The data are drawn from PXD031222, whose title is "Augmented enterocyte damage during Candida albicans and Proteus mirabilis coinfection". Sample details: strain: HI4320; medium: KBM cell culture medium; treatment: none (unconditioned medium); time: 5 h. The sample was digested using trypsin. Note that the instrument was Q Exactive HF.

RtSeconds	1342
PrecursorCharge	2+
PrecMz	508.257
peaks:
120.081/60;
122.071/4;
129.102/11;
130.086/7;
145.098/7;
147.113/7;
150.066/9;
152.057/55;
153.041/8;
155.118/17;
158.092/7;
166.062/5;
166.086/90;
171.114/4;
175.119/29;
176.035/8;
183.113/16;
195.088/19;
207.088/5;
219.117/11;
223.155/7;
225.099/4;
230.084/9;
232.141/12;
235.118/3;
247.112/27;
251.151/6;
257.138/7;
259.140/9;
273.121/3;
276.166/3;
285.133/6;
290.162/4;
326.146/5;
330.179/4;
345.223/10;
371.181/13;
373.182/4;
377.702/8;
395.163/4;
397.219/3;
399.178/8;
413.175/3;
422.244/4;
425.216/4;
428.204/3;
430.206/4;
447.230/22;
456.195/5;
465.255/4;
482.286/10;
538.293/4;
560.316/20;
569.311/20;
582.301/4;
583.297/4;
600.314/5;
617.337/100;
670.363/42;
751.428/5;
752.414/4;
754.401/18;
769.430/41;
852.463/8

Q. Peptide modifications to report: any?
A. Negative.

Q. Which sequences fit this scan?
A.
- GGFHGLGNTR [almost certain]

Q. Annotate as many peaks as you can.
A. y6 (617.34); imm F (120.08); y1 (175.12); y4 (447.23); y5 (560.32); y7 (754.40); a4 (371.18); y2-NH3 (259.14); b4 (399.18); y7^2+ (377.70); y1-NH3 (158.09); y6-NH3 (600.31); b5 (456.20); y3-NH3 (373.18); y4-NH3 (430.21); a5 (428.20); y2 (276.17); internal GNT (273.12)

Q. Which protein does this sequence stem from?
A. GTPase Obg (obg, B4F2A8, Proteus mirabilis), residues 120 to 129.

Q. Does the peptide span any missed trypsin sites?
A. None.

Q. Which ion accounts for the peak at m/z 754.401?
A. Identity of m/z 754.401: y7 - the last 7 residues (HGLGNTR), charge 1+.